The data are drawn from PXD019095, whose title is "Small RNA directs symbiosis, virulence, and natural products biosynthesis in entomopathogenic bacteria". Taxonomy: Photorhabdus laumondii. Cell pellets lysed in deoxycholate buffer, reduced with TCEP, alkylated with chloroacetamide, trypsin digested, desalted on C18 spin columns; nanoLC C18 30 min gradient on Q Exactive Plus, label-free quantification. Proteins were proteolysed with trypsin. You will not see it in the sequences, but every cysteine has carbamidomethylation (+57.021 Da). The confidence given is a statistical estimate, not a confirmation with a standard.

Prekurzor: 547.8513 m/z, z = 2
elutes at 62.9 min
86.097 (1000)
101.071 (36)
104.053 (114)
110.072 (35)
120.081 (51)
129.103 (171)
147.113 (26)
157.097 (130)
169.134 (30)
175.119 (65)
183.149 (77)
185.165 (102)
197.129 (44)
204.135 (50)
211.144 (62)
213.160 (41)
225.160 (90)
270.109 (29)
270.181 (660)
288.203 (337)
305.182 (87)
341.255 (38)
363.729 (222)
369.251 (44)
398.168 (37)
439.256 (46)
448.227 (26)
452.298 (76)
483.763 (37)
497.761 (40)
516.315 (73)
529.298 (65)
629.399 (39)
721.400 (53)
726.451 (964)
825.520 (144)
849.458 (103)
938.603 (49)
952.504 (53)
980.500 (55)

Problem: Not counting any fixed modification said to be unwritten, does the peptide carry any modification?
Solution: No modification to report.

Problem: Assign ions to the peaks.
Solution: 86.097 immonium L/I; 129.103 a_2; 157.097 b_2; 169.134 VP-CO internal; 175.119 y_1; 183.149 PI-CO internal; 185.165 VI-CO internal; 197.129 VP internal; 211.144 PI internal; 213.160 VI internal; 270.181 b_3; 288.203 y_2; 341.255 a_4; 363.729 y_6++; 369.251 b_4; 439.256 PIID internal; 516.315 y_4; 629.399 y_5; 726.451 y_6; 825.520 y_7; 938.603 y_8

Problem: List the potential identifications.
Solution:
1. GVIVPIIDLR (99%)

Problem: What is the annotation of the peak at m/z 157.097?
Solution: The ion at m/z 157.097 is b_2, corresponding to the first 2 residues (GV), charge 1+.

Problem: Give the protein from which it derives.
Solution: Chemotaxis protein CheW (cheW, A0A6L9JPU5), residues 63 to 72.

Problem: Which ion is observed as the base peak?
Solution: The ion immonium L/I accounts for m/z 86.097: the immonium ion of leucine or isoleucine.